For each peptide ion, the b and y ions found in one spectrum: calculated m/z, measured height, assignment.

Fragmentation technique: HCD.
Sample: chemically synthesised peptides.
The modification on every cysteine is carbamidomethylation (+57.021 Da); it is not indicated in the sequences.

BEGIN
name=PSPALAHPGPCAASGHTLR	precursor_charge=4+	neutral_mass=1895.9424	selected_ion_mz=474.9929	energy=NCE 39
m/e;Intensity;assignment
175.119;669;y1
185.092;860;b2
195.115;30;y5+++
263.658;237;y4++
282.145;48;b3
288.203;209;y2
292.169;111;y5++
335.685;233;y6++
337.685;43;b7++
353.182;81;b4
357.178;50;y10+++
371.204;139;y7++
389.251;590;y3
406.722;63;y8++
408.536;192;y12+++
414.722;71;b9++
454.223;55;y13+++
466.266;112;b5
486.738;294;y9++
515.597;45;y15+++
535.264;667;y10++
537.303;148;b6
543.263;35;b11++
563.775;357;y11++
571.627;38;y17+++
583.331;530;y5
612.301;813;y12++
670.363;999;y6
674.362;48;b7
680.831;49;y13++
716.349;91;y14++
741.400;779;y7
772.891;66;y15++
805.381;45;b17++
808.410;104;y16++
812.437;614;y8
972.468;326;y9
1069.521;162;y10
1126.542;245;y11
1223.595;588;y12
END

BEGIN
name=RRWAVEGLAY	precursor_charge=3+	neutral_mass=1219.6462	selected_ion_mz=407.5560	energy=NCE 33
m/e;Intensity;assignment
182.081;662;y1
253.118;79;y2
285.667;27;b4++
313.210;20;b2
335.201;38;b5++
399.722;297;b6++
428.233;999;b7++
484.775;531;b8++
520.293;146;b9++
798.437;15;b6
855.458;161;b7
968.542;35;b8
END

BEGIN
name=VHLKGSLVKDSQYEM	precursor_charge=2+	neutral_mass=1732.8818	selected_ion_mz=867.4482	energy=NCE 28
m/e;Intensity;assignment
237.135;944;b2
350.219;679;b3
442.164;96;y3
478.314;190;b4
646.870;283;b12++
728.401;525;b13++
735.451;83;b7
749.385;175;y13++
792.923;999;b14++
817.914;304;y14++
834.520;308;b8
900.377;199;y7
999.445;93;y8
1077.641;125;b10
1112.529;59;y9
1199.561;89;y10
1256.583;459;y11
1384.678;335;y12
1497.762;273;y13
END

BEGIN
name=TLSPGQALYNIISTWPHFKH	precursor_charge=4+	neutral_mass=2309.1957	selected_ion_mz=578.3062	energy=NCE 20
m/e;Intensity;assignment
156.077;80;y1
215.139;226;b2
302.171;117;b3
333.180;11;y5++
384.870;46;y9+++
399.224;7;b4
422.565;43;y10+++
426.219;22;y6++
431.240;7;y3
456.245;21;b5
460.579;51;y11+++
476.743;46;y7++
514.933;95;y12+++
520.259;380;y8++
552.628;37;y13+++
568.299;23;y4
576.307;29;y14+++
576.801;999;y9++
584.304;104;b6
633.343;436;y10++
655.341;319;b7
665.352;105;y5
670.351;270;y17+++
690.365;703;y11++
699.362;469;y18+++
768.425;257;b8
771.896;510;y12++
828.438;115;y13++
851.431;10;y6
863.957;73;y14++
927.986;11;y15++
931.488;58;b9
952.479;16;y7
956.497;15;y16++
1039.511;31;y8
1045.531;133;b10
1152.595;14;y9
1158.615;36;b11
END

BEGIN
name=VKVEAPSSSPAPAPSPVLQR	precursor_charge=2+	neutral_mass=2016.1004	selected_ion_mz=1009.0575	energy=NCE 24
m/e;Intensity;assignment
175.119;117;y1
228.171;91;b2
327.239;62;b3
416.262;64;y3
456.282;86;b4
527.319;644;b5
612.383;68;y5
699.415;49;y6
711.404;50;b7
745.902;152;y15++
781.420;180;y16++
796.468;220;y7
798.436;67;b8
845.942;72;y17++
885.468;252;b9
895.476;90;y18++
959.523;48;y19++
964.557;296;y9
1035.595;49;y10
1053.557;258;b11
1132.647;511;y11
1219.679;141;y12
1221.647;198;b13
1306.711;95;y13
1405.732;75;b15
1490.796;999;y15
1561.833;120;y16
1690.876;90;y17
END

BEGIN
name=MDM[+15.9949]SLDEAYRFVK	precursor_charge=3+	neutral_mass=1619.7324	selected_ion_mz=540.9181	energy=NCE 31
m/e;Intensity;assignment
147.113;360;y1
246.181;61;y2
247.075;340;b2
392.229;72;y6++
393.250;56;y3
394.110;119;b3
456.751;165;y7++
481.142;44;b4
514.264;211;y8++
549.351;83;y4
570.806;204;y9++
614.322;678;y10++
687.840;613;y11++
709.253;16;b6
712.414;209;y5
745.353;999;y12++
783.451;184;y6
912.494;177;y7
1027.521;312;y8
1140.605;82;y9
1227.637;117;y10
END

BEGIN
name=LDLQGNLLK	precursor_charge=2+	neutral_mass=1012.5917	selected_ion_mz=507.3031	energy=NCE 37
m/e;Intensity;assignment
147.113;298;y1
229.118;820;b2
260.197;355;y2
336.706;9;y6++
342.202;75;b3
373.281;181;y3
393.248;15;y7++
487.324;94;y4
544.345;999;y5
641.325;189;b6
672.404;532;y6
754.409;33;b7
785.488;519;y7
900.515;495;y8
END